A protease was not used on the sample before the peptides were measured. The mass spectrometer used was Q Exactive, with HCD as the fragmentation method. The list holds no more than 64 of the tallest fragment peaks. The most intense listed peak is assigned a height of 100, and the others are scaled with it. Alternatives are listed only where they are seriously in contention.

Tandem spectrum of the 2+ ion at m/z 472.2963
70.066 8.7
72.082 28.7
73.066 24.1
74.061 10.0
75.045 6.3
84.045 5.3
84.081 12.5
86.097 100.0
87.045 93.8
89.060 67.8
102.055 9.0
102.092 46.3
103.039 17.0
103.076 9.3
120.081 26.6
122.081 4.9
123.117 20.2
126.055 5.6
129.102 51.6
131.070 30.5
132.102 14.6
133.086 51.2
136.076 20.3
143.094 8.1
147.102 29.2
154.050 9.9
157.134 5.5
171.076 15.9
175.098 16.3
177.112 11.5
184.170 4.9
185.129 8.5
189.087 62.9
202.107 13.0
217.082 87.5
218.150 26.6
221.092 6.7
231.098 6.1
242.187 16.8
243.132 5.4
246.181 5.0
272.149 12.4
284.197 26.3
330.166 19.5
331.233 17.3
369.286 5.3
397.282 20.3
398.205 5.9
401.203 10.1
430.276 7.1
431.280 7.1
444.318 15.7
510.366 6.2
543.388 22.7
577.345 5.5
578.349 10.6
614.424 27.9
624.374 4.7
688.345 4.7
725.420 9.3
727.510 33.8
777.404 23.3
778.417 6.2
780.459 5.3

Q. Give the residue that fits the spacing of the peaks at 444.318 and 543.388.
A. The separation is 99.070, consistent with valine (V) at residue mass 99.068.

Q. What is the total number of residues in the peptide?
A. 9 residues in total.

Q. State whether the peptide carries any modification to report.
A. No modification to report.

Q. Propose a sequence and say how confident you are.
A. SELAVILKA, probability 99%

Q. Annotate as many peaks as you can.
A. 72.082: immonium V, 84.045: immonium E-H2O, 84.081: immonium K-NH3, 86.097: immonium L/I, 102.055: immonium E, 189.087: a2, 217.082: b2, 218.150: y2, 284.197: internal LAV, 330.166: b3, 331.233: y3, 397.282: internal LAVI, 401.203: b4, 444.318: y4, 543.388: y5, 614.424: y6, 727.510: y7

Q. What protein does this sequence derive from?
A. BRCA1-associated RING domain protein 1 (BARD1, Q99728), residues 586 to 594.

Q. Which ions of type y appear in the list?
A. y2, y3, y4, y5, y6 and y7.

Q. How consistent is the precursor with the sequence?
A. Calculation gives m/z 472.2948, hence an error of +3.2 ppm.